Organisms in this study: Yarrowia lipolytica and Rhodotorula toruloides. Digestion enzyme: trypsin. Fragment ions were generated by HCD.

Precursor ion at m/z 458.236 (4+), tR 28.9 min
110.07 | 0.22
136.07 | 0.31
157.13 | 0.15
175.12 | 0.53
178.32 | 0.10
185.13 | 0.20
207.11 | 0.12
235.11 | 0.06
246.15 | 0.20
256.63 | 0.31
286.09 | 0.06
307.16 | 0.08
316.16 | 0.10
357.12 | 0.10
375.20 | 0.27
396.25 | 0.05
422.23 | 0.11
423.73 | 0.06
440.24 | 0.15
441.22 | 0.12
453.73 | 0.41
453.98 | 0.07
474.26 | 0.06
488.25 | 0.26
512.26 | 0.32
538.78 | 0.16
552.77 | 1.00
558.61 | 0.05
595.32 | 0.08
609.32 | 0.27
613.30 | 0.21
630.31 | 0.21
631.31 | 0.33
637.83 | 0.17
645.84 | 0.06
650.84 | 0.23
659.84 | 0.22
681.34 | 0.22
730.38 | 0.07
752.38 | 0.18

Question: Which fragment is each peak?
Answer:
- 175.12: y1
- 246.15: y2
- 375.20: y3
- 512.26: y4
- 256.63: y4++
- 613.30: y5
- 307.16: y5++
- 558.61: y13+++
- 423.73: b6++
- 488.25: b7++
- 552.77: b8++
- 609.32: b9++
- 659.84: b10++
- 650.84: b10-H2O++
- 453.73: p-H2O++++
- 453.98: p-NH3++++
- 110.07: immonium H
- 136.07: immonium Y

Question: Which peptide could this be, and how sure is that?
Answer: RRLQYEEELTHEAR
Estimated confidence: 0.99

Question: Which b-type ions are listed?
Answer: b6, b7, b8, b9 and b10.

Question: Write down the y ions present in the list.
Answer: y1, y2, y3, y4, y5 and y13.

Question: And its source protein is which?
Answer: Pre-mRNA-splicing factor CLF1 (Rt10032_c03g1578, A0A511KB38, Rhodotorula toruloides), residues 309 to 322; the same sequence is also encoded elsewhere (other genes: 3).

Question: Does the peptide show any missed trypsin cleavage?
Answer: 2 found, after R1 and R2.